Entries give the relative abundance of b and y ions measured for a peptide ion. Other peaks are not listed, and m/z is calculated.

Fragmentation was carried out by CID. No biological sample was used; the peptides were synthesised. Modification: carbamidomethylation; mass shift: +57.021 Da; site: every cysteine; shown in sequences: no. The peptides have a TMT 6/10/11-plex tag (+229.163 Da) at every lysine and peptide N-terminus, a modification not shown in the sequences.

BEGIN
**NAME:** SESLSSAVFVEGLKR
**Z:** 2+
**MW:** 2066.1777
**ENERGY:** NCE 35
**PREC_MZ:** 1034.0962
m/z Abund Annotation
317.202 50 b1
446.245 240 b2
532.377 90 y2
533.277 300 b3
588.869 10 y8++
645.461 50 y3
646.361 280 b4
667.903 50 y10++
702.482 999 y4
711.419 50 y11++
733.393 260 b5
767.961 40 y12++
811.477 320 y13++
820.425 230 b6
831.525 280 y5
875.999 50 y14++
891.462 430 b7
930.593 260 y6
947.040 290 b14++
990.531 749 b8
1077.662 589 y7
1137.599 330 b9
1176.730 330 y8
1236.667 310 b10
1247.767 260 y9
1334.799 320 y10
1365.710 669 b11
1421.831 609 y11
1422.731 280 b12
1534.915 150 y12
1535.815 160 b13
1621.948 280 y13
1750.990 90 y14
1893.073 280 b14
END

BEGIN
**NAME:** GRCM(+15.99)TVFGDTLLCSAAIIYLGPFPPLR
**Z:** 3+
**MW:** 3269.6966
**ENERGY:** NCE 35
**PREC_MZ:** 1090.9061
m/z Abund Annotation
475.741 55 b6++
482.309 83 y4
603.323 83 b3
635.299 194 b9++
685.823 28 b10++
714.424 55 y13++
726.430 250 y6
742.365 83 b11++
757.940 28 y14++
783.451 472 y7
798.907 139 b12++
878.923 55 b13++
894.497 28 y16++
896.535 166 y8
922.439 111 b14++
950.475 55 b6
951.039 55 y17++
957.957 194 b15++
993.476 527 b16++
1001.563 83 y18++
1050.018 721 b17++
1059.599 999 y9
1106.560 194 b18++
1154.565 28 b8
1161.122 55 y21++
1172.683 333 y10
1188.092 333 b19++
1210.656 55 y22++
1244.634 638 b20++
1261.180 28 y23++
1269.592 55 b9
1273.144 389 b21++
1285.767 194 y11
1321.671 28 b22++
1334.698 55 y24++
1356.804 139 y12
1370.639 28 b10
1395.205 139 b23++
1414.713 28 y25++
1427.841 55 y13
1443.731 28 b24++
1492.258 28 b25++
1514.873 111 y14
1548.800 111 b26++
1596.807 28 b12
1674.904 83 y15
END

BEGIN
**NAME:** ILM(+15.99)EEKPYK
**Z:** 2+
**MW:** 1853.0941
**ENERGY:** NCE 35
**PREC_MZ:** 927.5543
m/z Abund Annotation
343.254 240 b1
376.276 250 y1
456.338 250 b2
497.328 190 y4++
539.339 160 y2
561.850 140 y5++
603.374 50 b3
609.862 40 b6++
626.371 90 y6++
636.392 999 y3
658.388 20 b7++
699.889 40 y7++
732.416 120 b4
739.920 70 b8++
756.431 130 y8++
861.459 310 b5
993.650 649 y4
1122.692 290 y5
1218.717 360 b6
1251.735 210 y6
1315.770 10 b7
1398.770 80 y7
1478.833 80 b8
1511.854 130 y8
END